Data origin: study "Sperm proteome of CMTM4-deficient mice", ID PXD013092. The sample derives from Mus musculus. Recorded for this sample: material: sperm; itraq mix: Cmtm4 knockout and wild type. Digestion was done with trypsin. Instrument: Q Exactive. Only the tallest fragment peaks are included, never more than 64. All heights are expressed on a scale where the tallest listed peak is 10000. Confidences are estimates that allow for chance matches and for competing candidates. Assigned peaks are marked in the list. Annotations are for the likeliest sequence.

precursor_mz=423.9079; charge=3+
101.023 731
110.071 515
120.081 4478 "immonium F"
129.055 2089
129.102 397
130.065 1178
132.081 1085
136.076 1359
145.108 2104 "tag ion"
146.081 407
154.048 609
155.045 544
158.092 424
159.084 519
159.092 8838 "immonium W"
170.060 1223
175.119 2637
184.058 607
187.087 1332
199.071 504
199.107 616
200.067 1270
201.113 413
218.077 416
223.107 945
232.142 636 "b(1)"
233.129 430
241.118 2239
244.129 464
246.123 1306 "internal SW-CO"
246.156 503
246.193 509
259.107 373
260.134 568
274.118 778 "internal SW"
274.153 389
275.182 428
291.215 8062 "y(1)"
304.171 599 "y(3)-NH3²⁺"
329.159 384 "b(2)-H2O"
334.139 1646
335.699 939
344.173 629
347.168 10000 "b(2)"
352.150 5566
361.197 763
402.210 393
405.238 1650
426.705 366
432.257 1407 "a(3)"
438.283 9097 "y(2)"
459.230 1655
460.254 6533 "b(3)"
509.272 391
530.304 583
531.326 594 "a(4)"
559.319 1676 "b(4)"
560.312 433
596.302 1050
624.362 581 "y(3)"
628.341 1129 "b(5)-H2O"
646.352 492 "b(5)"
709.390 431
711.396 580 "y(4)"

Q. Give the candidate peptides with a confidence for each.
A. {"(itraq4)-SDLVSWFK(itraq4)": "secure"}

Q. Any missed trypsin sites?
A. Zero missed sites.